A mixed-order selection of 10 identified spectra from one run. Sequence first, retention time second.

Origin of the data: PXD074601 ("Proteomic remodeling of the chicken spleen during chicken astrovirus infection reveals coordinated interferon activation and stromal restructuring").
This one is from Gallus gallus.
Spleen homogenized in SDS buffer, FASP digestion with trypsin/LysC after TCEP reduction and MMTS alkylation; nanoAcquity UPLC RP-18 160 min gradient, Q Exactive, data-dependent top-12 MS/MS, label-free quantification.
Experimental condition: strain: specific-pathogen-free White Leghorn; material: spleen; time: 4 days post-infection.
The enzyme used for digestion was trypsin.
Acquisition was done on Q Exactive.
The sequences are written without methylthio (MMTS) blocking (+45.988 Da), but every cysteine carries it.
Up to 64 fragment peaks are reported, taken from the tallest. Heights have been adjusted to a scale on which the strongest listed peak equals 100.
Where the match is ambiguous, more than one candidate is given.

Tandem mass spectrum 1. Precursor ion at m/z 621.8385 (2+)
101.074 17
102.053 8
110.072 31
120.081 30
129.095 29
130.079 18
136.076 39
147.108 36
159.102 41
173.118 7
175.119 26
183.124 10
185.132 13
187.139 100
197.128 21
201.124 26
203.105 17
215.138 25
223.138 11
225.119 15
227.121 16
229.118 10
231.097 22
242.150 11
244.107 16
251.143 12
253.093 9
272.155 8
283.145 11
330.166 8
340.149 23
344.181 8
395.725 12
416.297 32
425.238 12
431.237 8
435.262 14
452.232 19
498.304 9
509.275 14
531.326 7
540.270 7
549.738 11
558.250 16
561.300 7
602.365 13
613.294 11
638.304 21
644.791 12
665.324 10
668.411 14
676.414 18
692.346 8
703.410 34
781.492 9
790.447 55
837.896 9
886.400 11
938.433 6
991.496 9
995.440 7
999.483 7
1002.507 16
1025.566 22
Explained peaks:
416.297: y3
531.326: y4
602.365: y5
703.410: y6
790.447: y7
395.725: y7^2
225.119: b2
340.149: b3
540.270: b5
197.128: a2
Leading candidate: [Gln->pyro-Glu]-QIDLSTADLRK
Certainty: 99%
Probably mixed in: TLDELGIHLTK, charge 2, m/z 620.35; its peaks: b2 215.138, b3 330.166, y4 498.304, y6 668.411, y7 781.492, y9 1025.566
RT (min): 83.3

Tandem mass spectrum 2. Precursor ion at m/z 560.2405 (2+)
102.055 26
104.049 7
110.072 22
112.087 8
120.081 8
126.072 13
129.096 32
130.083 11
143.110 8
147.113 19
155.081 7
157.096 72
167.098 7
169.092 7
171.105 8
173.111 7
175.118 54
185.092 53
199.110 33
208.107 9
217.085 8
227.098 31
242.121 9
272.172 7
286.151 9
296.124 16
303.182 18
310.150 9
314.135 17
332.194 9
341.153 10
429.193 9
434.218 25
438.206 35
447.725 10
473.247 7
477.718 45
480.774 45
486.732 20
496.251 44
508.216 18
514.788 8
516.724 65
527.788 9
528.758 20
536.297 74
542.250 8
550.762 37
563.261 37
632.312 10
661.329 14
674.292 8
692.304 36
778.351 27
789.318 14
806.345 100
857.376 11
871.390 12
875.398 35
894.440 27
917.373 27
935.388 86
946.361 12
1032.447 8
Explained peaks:
175.118: y1
434.218: y3
563.261: y4
692.304: y5
806.345: y6
935.388: y7
1032.447: y8
516.724: y8^2
185.092: b2
314.135: b3
286.151: y2-NH3
674.292: y5-H2O
789.318: y6-NH3
917.373: y7-H2O
508.216: y8-NH3^2
296.124: b3-H2O
157.096: a2
102.055: Imm-E
112.087: Imm-R-NH3
Leading candidate: SPENEEMQR
Certainty: 99%
RT (min): 21.2

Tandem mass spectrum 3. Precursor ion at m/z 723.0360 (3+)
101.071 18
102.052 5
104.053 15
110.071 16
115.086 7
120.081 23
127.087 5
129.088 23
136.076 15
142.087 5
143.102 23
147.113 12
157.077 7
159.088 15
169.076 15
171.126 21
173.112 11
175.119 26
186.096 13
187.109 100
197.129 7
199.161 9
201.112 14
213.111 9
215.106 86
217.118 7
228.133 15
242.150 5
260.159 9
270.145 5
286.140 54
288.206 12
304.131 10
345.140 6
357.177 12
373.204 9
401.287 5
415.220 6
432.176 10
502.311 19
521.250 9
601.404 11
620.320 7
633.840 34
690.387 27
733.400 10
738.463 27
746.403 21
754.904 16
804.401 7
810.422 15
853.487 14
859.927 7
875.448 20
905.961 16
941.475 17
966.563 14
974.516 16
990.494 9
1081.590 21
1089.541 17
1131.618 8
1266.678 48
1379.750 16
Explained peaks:
175.119: y1
288.206: y2
401.287: y3
601.404: y5
738.463: y6
853.487: y7
966.563: y8
1081.590: y9
1266.678: y11
633.840: y11^2
1379.750: y12
690.387: y12^2
754.904: y13^2
905.961: y16^2
941.475: y17^2
215.106: b2
286.140: b3
357.177: b4
746.403: y13-NH3^2
810.422: y14-NH3^2
187.109: a2
242.150: int VAA
345.140: int SQE
101.071: Imm-Q
110.071: Imm-H
Leading candidate: DVAASSQELGQDLDHVTILR
Certainty: 99%
RT (min): 119.0

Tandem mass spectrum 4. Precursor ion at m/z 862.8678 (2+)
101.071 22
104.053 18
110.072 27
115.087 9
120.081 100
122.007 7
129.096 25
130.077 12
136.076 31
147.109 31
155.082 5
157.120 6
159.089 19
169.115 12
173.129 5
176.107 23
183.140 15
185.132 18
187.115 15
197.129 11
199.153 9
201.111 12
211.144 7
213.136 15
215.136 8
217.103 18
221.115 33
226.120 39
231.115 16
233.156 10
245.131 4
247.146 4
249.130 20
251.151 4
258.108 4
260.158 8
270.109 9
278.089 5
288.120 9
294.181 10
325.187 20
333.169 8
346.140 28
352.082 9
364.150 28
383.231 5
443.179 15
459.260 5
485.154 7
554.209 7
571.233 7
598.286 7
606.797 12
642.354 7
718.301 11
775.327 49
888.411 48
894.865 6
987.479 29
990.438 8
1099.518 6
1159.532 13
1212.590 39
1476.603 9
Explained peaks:
294.181: y2
443.179: y3
571.233: y4
718.301: y5
775.327: y6
888.411: y7
987.479: y8
1212.590: y10
606.797: y10^2
1476.603: y12
364.150: b3
554.209: y4-NH3
598.286: y10-NH3^2
231.115: b2-H2O
346.140: b3-H2O
226.120: int PQ
325.187: int PQV
101.071: Imm-Q
120.081: Imm-F
Leading candidate: FTDCPQVLGFQCFK
Certainty: 99%
RT (min): 160.8

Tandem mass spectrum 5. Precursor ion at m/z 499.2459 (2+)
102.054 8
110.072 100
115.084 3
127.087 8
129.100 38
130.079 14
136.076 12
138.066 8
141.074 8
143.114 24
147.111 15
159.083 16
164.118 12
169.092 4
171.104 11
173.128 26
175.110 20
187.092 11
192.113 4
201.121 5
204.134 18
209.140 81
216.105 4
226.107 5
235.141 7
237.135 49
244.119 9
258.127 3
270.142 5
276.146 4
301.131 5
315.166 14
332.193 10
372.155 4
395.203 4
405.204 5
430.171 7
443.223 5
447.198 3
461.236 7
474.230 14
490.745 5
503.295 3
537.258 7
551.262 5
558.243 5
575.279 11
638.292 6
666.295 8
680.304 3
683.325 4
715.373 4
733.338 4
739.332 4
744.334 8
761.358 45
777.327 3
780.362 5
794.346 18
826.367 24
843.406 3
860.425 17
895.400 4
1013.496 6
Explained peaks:
147.111: y1
204.134: y2
332.193: y3
461.236: y4
575.279: y5
761.358: y6
860.425: y7
237.135: b2
537.258: b4
666.295: b5
315.166: y3-NH3
443.223: y4-H2O
744.334: y6-NH3
843.406: y7-NH3
405.204: b3-H2O
777.327: b6-NH3
209.140: a2
301.131: int WN
430.171: int WNE
102.054: Imm-E
110.072: Imm-H
Leading candidate: HVWNEQGK
Certainty: 99%
RT (min): 21.9

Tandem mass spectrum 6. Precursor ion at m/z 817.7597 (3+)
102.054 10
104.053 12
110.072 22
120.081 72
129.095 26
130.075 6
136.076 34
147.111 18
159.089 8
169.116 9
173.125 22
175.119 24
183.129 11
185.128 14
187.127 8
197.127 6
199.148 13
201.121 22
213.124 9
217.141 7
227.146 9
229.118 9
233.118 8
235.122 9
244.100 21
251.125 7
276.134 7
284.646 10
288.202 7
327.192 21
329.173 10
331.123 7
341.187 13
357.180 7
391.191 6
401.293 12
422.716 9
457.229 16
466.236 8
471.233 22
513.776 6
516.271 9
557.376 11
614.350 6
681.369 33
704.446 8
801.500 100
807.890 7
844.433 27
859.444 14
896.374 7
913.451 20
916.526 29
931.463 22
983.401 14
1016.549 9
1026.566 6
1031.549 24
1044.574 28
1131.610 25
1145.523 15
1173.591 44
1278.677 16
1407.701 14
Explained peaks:
175.119: y1
288.202: y2
557.376: y5
704.446: y6
801.500: y7
916.526: y8
1044.574: y9
1131.610: y10
1278.677: y11
471.233: b4
284.646: b5^2
681.369: b6
341.187: b6^2
844.433: b7
422.716: b7^2
931.463: b8
466.236: b8^2
1173.591: b10
1407.701: b12
1026.566: y9-H2O
276.134: b5-NH3^2
913.451: b8-H2O
457.229: b8-H2O^2
513.776: b9-H2O^2
201.121: int SL
331.123: int SQD
102.054: Imm-E
120.081: Imm-F
136.076: Imm-Y
Leading candidate: RAENPIYSLEFSQDPFGVLLR
Certainty: 99%
RT (min): 161.3

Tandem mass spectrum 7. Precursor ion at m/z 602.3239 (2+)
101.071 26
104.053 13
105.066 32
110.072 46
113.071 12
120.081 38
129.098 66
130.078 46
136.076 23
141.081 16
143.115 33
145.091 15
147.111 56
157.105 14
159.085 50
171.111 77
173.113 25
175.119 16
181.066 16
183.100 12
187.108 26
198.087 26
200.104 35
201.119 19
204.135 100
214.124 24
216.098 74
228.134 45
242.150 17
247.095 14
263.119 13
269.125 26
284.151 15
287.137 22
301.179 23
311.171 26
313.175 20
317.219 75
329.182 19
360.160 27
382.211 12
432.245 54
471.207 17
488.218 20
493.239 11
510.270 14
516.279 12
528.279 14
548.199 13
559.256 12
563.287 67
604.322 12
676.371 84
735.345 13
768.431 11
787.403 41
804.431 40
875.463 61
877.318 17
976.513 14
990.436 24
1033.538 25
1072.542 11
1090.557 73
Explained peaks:
147.111: y1
204.135: y2
317.219: y3
432.245: y4
563.287: y5
676.371: y6
804.431: y7
875.463: y8
976.513: y9
1033.538: y10
1090.557: y11
171.111: b2
228.134: b3
329.182: b4
528.279: b6
187.108: y2-NH3
787.403: y7-NH3
1072.542: y11-H2O
311.171: b4-H2O
382.211: b5-H2O
510.270: b6-H2O
198.087: int GGT-H2O
200.104: int AQ
216.098: int GGT
242.150: int QL
287.137: int GGTA
360.160: int LMD
488.218: int QLMD
101.071: Imm-Q
104.053: Imm-M
Leading candidate: LGGTAQLMDIGK
Certainty: 99%
RT (min): 81.7

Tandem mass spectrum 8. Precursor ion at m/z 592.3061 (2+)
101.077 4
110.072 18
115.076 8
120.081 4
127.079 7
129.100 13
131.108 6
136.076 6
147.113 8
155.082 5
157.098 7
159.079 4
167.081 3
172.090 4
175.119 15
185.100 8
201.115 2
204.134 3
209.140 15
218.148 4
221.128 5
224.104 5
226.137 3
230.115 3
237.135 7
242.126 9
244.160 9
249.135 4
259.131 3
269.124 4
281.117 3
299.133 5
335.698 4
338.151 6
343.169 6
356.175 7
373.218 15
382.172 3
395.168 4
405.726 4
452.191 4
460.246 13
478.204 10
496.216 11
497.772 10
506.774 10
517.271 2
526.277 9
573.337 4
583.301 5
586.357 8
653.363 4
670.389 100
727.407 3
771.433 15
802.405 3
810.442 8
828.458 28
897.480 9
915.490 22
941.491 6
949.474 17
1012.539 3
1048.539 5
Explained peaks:
175.119: y1
373.218: y3
460.246: y4
573.337: y5
670.389: y6
335.698: y6^2
771.433: y7
828.458: y8
915.490: y9
1012.539: y10
506.774: y10^2
269.124: b4
653.363: y6-NH3
810.442: y8-H2O
405.726: y8-H2O^2
897.480: y9-H2O
497.772: y10-H2O^2
526.277: y11-H2O^2
338.151: b5-H2O
395.168: b6-H2O
496.216: b7-H2O
583.301: parent-H2O^2
155.082: int GP
299.133: int GGPS
Leading candidate: GGGPSGTPLSPTR
Certainty: 99%
RT (min): 37.2

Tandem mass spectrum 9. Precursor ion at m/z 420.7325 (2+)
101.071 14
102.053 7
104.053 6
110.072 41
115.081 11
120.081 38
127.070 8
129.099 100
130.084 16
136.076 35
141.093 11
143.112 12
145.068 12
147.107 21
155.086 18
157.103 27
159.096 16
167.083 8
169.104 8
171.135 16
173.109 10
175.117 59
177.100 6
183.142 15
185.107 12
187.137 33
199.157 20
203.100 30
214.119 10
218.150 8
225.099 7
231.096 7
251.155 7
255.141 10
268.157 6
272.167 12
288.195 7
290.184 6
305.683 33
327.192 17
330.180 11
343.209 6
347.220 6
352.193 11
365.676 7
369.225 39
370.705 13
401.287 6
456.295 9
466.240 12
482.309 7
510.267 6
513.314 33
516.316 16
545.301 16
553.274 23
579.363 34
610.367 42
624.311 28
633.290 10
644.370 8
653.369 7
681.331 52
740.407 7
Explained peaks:
175.117: y1
272.167: y2
343.209: y3
456.295: y4
513.314: y5
610.367: y6
305.683: y6^2
231.096: b2
255.141: y2-NH3
203.100: a2
102.053: Imm-E
Leading candidate: TEPGLAPR
Certainty: 99%
RT (min): 30.3

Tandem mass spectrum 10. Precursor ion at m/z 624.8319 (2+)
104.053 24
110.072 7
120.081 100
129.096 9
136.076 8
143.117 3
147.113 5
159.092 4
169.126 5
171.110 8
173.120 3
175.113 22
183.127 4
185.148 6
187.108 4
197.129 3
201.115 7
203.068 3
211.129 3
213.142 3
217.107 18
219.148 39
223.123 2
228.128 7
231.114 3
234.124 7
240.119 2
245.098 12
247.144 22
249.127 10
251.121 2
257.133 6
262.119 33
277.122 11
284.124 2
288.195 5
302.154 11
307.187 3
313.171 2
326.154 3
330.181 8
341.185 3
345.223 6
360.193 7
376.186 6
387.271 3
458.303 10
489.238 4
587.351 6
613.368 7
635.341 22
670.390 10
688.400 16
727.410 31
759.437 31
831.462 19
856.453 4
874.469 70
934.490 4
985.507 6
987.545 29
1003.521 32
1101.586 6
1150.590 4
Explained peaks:
345.223: y3
458.303: y4
587.351: y5
688.400: y6
759.437: y7
874.469: y8
987.545: y9
1101.586: y10
262.119: b2
670.390: y6-H2O
856.453: y8-H2O
234.124: a2
120.081: Imm-F
Leading candidate: FNLDATELGIR
Certainty: 99%
RT (min): 109.9